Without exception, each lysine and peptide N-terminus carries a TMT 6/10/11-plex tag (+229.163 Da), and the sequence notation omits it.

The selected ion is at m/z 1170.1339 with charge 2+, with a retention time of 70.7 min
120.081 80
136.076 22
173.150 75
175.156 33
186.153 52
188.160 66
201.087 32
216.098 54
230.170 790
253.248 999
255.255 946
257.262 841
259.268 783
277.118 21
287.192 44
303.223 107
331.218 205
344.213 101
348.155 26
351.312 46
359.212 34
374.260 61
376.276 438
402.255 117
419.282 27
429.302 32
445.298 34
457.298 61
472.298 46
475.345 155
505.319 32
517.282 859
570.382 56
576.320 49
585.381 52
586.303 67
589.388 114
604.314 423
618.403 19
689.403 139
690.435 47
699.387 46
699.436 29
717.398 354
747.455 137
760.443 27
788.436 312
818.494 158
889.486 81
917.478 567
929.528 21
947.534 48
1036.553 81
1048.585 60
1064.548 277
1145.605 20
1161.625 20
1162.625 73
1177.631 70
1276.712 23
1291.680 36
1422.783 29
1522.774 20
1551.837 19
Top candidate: TADSLAEFINTEAGTNVK - high, 99%
Mods: only the fixed ones
Molecular formula: C96[13C]8H169N23[15N]2O35
Calculated monoisotopic mass: 2338.2422 Da
Backbone bonds with an ion: 17 of 17
Protein: protein disulfide-isomerase (KIW84_064444, A0A9D4WBQ9)
Position in protein: 122-139
Organism: Pisum sativum
Measured neutral mass: 2338.253 Da
Residues the ladder does not order: none
Interpreted peaks: 517.282 (b3), 230.170 (cleaved tag), 917.478 (b7), 376.276 (y1), 604.314 (b4), 717.398 (b5), 788.436 (b6), 1064.548 (b8), 331.218 (b1), 818.494 (y6), 475.345 (y2), 689.403 (a5), 747.455 (y5), 402.255 (b2), 589.388 (y3), 303.223 (a1), 1036.553 (a8), 889.486 (a7), 120.081 (imm. F), 1162.625 (y9), 1177.631 (b9), 586.303 (b4-18), 374.260 (a2), 1048.585 (y8), 216.098 (internal-NT), 576.320 (a4), 947.534 (y7), 690.435 (y4), 699.387 (b5-18), 1291.680 (b10), 201.087 (internal-AE), 1422.783 (y11), 760.443 (a6), 348.155 (internal-AEF), 929.528 (y7-18), 277.118 (internal-EF), 1145.605 (y9-17), 1161.625 (precursor-17^2)

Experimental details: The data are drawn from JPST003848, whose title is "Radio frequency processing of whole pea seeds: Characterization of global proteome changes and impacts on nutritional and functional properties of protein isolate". Material from Lathyrus oleraceus subsp. oleraceus was analysed. Conditions of this sample: material: seed protein isolate. The proteins underwent trypsin digestion. Recorded on Q Exactive.